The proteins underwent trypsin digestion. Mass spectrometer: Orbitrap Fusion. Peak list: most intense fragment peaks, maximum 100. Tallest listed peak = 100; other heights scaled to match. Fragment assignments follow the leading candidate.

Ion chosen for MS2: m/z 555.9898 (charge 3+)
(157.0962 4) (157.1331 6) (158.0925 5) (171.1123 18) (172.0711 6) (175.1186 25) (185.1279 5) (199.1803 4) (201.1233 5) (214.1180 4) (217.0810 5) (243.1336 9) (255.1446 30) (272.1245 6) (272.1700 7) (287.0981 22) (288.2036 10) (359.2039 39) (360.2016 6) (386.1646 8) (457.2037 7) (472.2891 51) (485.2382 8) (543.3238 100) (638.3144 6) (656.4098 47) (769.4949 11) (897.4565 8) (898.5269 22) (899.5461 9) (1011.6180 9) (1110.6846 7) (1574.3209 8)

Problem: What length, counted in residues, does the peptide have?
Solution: The peptide is 16 residues long.

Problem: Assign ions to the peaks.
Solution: y1 +R (175.1186) | y2 +P (272.1700) | y3 +S (359.2039) | y4 +L (472.2891) | y5 +A (543.3238) | y6 +L (656.4098) | y7 +L (769.4949) | y8 +E (898.5269) | y9 +I (1011.6180) | y10 +V (1110.6846) | b2 +GI (171.1123) | b5 +NGD (457.2037) | b9 (897.4565) | y1-NH3 (158.0925) | y2-NH3 (255.1446) | b7-NH3 (638.3144) | internal-LA-CO (157.1331) | internal-NG (172.0711) | internal-LA (185.1279) | internal-LS (201.1233) | internal-IE (243.1336) | internal-GDV (272.1245) | internal-NGD (287.0981) | internal-NGDV (386.1646)

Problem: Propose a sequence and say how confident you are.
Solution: GINGDVVIELLALSPR, very strong, 99%

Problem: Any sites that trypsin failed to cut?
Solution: No, none.